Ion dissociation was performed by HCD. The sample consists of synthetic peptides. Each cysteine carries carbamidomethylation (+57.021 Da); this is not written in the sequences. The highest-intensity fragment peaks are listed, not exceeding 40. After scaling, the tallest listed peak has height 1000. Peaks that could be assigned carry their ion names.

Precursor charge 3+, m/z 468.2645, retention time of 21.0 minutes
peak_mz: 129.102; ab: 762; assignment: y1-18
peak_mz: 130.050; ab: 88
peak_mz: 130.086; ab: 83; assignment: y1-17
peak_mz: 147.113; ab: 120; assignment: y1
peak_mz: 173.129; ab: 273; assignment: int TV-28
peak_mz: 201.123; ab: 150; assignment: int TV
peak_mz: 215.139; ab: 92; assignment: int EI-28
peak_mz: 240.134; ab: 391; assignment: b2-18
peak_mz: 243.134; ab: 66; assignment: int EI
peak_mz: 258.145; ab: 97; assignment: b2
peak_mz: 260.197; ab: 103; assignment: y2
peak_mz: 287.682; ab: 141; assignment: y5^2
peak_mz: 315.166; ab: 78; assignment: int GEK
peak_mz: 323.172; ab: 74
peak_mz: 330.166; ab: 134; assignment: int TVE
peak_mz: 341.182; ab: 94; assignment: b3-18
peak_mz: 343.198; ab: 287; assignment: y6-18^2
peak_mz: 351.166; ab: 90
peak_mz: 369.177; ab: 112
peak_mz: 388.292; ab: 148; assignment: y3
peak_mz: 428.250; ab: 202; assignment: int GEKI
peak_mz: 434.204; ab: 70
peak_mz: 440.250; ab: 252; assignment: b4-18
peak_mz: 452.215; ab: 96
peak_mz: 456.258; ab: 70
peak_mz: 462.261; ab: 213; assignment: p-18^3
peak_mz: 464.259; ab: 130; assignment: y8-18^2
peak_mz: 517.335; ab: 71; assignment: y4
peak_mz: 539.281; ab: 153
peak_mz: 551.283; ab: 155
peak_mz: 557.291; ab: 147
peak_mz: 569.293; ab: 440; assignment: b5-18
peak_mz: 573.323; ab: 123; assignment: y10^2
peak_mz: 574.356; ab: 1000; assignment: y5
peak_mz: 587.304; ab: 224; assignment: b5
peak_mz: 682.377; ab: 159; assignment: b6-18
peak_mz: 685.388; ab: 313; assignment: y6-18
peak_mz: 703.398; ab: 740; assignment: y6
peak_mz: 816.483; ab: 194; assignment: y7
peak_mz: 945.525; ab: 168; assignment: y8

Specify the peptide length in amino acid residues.
The peptide has 12 residues.

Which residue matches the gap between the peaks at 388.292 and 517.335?
A residue mass of 129.043, that of glutamate (E), matches the observed gap of 129.043.

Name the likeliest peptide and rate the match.
* EKTVEIEGEKIK (near certain, 99%)